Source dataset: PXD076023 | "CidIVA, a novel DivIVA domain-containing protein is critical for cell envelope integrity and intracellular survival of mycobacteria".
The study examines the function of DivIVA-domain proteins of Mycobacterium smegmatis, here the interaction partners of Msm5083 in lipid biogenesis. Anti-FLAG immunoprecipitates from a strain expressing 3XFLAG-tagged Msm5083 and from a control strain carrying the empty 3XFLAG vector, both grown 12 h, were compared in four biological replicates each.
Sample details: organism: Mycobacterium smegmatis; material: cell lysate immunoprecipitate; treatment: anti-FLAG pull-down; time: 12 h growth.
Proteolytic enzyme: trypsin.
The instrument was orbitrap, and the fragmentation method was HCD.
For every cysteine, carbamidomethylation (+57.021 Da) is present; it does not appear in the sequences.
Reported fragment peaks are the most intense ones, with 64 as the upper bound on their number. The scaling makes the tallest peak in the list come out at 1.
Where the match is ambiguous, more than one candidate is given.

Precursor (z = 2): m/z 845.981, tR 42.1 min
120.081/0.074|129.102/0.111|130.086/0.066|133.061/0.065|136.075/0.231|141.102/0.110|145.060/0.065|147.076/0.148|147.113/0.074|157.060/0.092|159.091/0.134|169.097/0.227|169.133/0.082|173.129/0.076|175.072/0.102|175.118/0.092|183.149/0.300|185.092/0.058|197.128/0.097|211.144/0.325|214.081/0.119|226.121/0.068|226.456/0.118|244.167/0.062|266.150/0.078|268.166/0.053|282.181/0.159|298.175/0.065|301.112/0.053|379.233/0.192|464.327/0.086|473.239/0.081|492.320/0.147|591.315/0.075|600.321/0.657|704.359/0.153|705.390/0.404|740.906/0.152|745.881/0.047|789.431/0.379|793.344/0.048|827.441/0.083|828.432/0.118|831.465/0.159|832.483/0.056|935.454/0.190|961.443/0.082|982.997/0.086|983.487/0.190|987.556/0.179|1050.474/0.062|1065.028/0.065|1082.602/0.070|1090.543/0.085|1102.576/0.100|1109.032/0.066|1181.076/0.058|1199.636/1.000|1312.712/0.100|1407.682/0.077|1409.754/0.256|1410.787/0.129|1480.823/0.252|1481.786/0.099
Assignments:
175.12: y1 +R
831.47: y8
987.56: y10 +GV
1102.58: y11 +D
1199.64: y12 +P
600.32: y12++
1312.71: y13 +L
705.39: y14++ +P
740.91: y15++ +A
789.43: y16++ +P
211.14: b2 +IP
282.18: b3 +A
379.23: b4 +P
492.32: b5 +L
591.32: y12-H2O++
183.15: a2
141.10: int(PA-CO)
169.10: int(PA)
266.15: int(PAP)
Candidate peptides:
1. IPAPLPDGVSQATIGVR [very strong]
PTMs: none
Explained intensity: 52%
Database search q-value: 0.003
Observed mass: 1689.947 Da
Order not fixed by the main ion series: G8-V9, S10-V16